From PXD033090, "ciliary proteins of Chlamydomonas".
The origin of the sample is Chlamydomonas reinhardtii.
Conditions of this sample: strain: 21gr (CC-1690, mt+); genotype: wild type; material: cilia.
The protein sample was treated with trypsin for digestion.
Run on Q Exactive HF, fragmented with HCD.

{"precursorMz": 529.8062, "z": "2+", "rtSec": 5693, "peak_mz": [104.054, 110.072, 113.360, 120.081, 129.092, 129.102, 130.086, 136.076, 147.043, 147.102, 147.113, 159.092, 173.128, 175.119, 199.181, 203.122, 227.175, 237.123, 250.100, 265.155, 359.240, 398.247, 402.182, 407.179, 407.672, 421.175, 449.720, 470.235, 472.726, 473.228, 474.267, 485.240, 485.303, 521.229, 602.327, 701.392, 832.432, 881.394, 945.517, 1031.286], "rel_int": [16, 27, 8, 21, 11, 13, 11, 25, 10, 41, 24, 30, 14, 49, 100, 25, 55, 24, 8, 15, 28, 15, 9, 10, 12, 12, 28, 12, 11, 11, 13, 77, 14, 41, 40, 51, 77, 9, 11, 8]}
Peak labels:
imm. M 104.054
y1+ 175.119
a2+ 199.181
b2+ 227.175
y3+ 359.240
y4+ 474.267
y5+ 602.327
y6+ 701.392
y7+ 832.432
y8+ 945.517
Call: LLMVQDALR (0.99)
Mods: none
Formula: C46H83N13O13S
Share of listed intensity explained: 43%
Bonds covered: 7 of 8
Protein match: Cyclic nucleotide-binding domain-containing protein (CHLRE_12g553900v5, A0A2K3D5Y0)
Residues: 426-434
Measured neutral mass: 1057.598 Da
Residues whose order the peaks leave open: A7-L8